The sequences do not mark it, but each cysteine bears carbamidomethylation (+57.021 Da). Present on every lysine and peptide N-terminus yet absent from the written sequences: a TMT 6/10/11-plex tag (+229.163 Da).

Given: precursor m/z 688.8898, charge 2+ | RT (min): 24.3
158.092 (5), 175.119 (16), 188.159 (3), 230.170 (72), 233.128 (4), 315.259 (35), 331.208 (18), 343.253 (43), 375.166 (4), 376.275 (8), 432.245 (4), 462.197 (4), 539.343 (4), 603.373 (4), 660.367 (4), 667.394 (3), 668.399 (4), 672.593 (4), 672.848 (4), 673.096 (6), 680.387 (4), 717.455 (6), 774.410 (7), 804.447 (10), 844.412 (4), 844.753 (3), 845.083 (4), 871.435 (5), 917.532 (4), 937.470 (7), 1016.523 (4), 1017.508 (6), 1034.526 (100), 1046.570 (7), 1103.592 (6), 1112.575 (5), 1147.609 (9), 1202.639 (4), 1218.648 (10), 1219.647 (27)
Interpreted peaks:
158.092: y1-NH3
175.119: y1
230.170: tag ion
315.259: a1
331.208: y3
343.253: b1
375.166: int(PYN)
462.197: int(PYNS)
603.373: b3
660.367: y6
774.410: y7
804.447: b5
917.532: b6
937.470: y8
1016.523: y9-H2O
1017.508: y9-NH3
1034.526: y9
1046.570: b7
1103.592: b8
Top hit: LPYNSIEGVR (99%)
Calculated monoisotopic mass: 1375.7663 Da | Precursor error: -0.9 ppm | Intensity explained: 74% | Residues whose order the peaks leave open: none

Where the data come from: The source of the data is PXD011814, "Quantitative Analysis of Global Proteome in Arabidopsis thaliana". The origin of the sample is Arabidopsis thaliana. Peptides were generated by digestion with trypsin. MS/MS on Q Exactive, fragmentation by HCD.